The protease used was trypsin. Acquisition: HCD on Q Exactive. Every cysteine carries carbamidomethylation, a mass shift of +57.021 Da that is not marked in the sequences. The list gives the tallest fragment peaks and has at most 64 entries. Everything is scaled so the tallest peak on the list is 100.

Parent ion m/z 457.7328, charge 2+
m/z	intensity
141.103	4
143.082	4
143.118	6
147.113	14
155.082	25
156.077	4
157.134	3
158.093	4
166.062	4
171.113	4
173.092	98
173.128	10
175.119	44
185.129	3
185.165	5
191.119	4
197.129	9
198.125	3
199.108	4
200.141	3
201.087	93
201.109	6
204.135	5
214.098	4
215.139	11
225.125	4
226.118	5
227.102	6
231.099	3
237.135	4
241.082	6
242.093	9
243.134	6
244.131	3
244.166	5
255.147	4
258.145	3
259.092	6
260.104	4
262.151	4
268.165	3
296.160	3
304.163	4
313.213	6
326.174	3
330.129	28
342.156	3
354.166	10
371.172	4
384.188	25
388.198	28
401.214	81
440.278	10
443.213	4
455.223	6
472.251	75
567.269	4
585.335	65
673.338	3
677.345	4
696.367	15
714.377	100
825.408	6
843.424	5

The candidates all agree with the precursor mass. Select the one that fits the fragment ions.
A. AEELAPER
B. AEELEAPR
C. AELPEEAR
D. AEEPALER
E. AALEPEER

AEELAPER, candidate A. b and y ions matched to peaks: 10 for A, 8 for B, 4 for C, 7 for D and 4 for E.

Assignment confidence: secure, 99%
Fragment matches: 157.134 int. LA-CO, 158.093 y(1)-NH3, 173.092 a(2), 175.119 y(1), 185.129 int. LA, 199.108 int. PE-CO, 201.087 b(2), 215.139 int. EL-CO, 225.125 int. EL-H2O, 227.102 int. PE, 231.099 int. EE-CO, 241.082 int. EE-H2O, 243.134 int. EL, 259.092 int. EE, 304.163 y(2), 330.129 b(3), 384.188 y(3)-NH3, 401.214 y(3), 443.213 b(4), 455.223 y(4)-NH3, 472.251 y(4), 585.335 y(5), 696.367 y(6)-H2O, 714.377 y(6), 825.408 y(7)-H2O, 843.424 y(7)